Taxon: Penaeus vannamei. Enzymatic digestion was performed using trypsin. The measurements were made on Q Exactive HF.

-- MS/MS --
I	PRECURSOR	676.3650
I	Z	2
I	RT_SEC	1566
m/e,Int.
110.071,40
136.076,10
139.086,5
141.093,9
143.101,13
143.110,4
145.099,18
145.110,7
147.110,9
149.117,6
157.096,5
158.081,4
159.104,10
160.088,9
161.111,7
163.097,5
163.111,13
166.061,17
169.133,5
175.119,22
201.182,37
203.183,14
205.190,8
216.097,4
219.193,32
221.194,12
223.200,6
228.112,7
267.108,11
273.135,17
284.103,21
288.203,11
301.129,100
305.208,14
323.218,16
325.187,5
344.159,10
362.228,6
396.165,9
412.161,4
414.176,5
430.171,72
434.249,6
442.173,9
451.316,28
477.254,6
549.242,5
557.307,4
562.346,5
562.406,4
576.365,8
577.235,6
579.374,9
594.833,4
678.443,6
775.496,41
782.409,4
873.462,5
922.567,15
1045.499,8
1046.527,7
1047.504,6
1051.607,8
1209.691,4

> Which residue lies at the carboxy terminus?
K = lysine.

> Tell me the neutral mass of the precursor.
1350.715 Da [(m/z − 1.00728) × 2].

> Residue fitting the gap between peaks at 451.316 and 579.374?
A residue mass of 128.059, that of glutamine (Q), matches the observed gap of 128.058.

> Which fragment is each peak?
451.316 (y1); 579.374 (y2); 678.443 (y3); 775.496 (y4); 922.567 (y5); 1051.607 (y6); 594.833 (y7++); 301.129 (b2); 430.171 (b3); 577.235 (b4); 562.346 (y2-NH3); 412.161 (b3-H2O); 273.135 (a2); 549.242 (a4); 267.108 (internal HE); 325.187 (internal PVQ); 396.165 (internal HEF-H2O); 414.176 (internal HEF); 110.071 (immonium H); 136.076 (immonium Y)

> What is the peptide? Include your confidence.
- YHEFPVQK[iTRAQ8plex] 99%

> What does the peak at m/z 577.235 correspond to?
m/z 577.235: b4, the first 4 residues (YHEF), charge 1+.

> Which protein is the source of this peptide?
Sulfotransferase family cytosolic 1B member 1 (C7M84_025025, A0A3R7MNJ3), residues 56 to 63.

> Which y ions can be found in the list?
y1, y2, y3, y4, y5, y6 and y7.